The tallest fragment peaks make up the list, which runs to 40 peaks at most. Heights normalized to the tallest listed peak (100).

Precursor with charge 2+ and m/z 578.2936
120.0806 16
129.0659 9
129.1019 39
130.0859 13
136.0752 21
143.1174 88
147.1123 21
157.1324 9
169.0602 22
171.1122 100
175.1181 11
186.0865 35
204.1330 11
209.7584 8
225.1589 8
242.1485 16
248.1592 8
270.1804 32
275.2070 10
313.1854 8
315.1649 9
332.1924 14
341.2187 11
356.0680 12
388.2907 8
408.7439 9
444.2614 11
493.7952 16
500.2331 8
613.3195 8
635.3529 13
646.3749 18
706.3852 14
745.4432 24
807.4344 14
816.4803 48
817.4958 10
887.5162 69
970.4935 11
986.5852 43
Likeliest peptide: GQYTAGFVQGK
Confidence in the match: very high
Modified residues: none
Chemical formula: C52H78N14O16
Monoisotopic mass: 1154.5720 Da
Precursor mass error: +0.5 ppm
Bonds covered: 7 of 10
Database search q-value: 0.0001
Precursor neutral mass: 1154.573 Da
Explained peaks: F immonium at 120.0806; y1-H2O at 129.1019; y1-NH3 at 130.0859; Y immonium at 136.0752; y1 at 147.1123; b2-NH3 at 169.0602; b2 at 186.0865; y2 at 204.1330; y3-NH3 at 315.1649; y3 at 332.1924; y6 at 635.3529; y7 at 706.3852; y8 at 807.4344; y9 at 970.4935

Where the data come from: Digestion enzyme: trypsin. The spectra were recorded on Q Exactive HF.